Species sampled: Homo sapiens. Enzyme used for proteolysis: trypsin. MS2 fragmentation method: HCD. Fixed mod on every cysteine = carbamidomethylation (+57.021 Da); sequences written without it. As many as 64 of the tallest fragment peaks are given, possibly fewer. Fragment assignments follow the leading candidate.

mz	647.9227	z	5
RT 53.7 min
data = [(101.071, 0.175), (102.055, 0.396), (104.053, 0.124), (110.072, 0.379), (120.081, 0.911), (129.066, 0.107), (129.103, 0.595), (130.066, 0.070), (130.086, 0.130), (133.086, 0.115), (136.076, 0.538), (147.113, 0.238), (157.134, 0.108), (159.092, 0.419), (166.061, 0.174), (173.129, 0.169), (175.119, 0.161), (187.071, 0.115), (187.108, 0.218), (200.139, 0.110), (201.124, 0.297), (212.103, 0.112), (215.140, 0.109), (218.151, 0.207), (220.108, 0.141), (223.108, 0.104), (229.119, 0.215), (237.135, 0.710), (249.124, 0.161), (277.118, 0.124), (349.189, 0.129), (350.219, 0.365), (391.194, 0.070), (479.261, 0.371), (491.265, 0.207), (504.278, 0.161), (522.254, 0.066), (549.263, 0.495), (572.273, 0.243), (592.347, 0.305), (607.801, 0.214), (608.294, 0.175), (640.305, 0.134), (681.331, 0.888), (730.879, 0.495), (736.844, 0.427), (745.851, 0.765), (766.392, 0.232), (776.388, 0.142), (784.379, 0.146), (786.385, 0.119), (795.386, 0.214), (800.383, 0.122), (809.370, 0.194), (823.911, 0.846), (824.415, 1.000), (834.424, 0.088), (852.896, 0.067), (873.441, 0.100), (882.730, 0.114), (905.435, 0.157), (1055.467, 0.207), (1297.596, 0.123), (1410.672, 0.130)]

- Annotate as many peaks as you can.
  immonium E (102.055); immonium M (104.053); immonium H (110.072); immonium F (120.081); y1-H2O (129.103); y1-NH3 (130.086); y1 (147.113); int(GE) (187.071); y2-H2O (200.139); y2-NH3 (201.124); y2 (218.151); int(VE) (229.119); b2 (237.135); int(EF-CO) (249.124); int(EF) (277.118); y3 (349.189); b3 (350.219); b4 (479.261); y5 (491.265); y11²⁺ (572.273); b5 (592.347); y12²⁺ (607.801); y13²⁺ (681.331); b14²⁺ (730.879); y14-H2O²⁺ (736.844); y14²⁺ (745.851); b15²⁺ (766.392); y15-H2O²⁺ (786.385); y15²⁺ (795.386); b16²⁺ (823.911); b16²⁺ M+1 (824.415); y16²⁺ (852.896); b17²⁺ (873.441); y9 (905.435)

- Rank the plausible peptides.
  1. VHIEIGPDGRVTGEADVEFATHEDAVAAMAK, 99%

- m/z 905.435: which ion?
  The ion y9 gives the peak at m/z 905.435; it corresponds to the last 9 residues (EDAVAAMAK), charge 1+.